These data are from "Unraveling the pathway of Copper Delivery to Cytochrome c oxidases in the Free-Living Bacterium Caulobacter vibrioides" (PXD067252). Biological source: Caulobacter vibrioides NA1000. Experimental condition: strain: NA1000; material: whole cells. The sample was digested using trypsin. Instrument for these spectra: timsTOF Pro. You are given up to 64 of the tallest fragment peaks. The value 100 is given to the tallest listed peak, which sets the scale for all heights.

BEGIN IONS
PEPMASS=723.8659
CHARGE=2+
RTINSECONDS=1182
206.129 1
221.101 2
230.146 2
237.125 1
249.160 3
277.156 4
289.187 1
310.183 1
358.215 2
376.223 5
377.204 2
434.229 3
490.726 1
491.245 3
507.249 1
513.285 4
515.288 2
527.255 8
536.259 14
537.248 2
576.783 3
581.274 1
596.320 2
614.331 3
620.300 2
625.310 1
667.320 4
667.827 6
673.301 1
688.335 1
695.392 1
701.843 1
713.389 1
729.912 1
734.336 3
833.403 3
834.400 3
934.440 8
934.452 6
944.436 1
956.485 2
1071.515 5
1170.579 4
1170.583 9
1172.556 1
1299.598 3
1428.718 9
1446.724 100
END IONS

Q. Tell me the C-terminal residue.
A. Lysine (K)

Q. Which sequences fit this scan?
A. LYVHTVNEGGETK (prob. 0.99)

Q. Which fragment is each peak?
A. 230.15 y2-H2O, 249.16 a2, 277.16 b2, 358.22 b3-H2O, 376.22 b3, 377.20 y3, 434.23 y4, 491.25 y5, 507.25 b9++, 513.29 b4, 527.26 b10-NH3++, 536.26 y10++, 576.78 y11-H2O++, 596.32 b5-H2O, 614.33 b5, 620.30 y6, 667.32 y12++, 695.39 b6-H2O, 713.39 b6, 734.34 y7, 833.40 y8, 834.40 y8 isotope, 934.45 y9, 956.49 b8, 1071.52 y10, 1170.58 y11, 1446.72 parent

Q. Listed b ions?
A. b2, b3, b4, b5, b6, b8 and b9.

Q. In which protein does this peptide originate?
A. Beta sliding clamp (dnaN, B8GXP6), residues 159 to 171.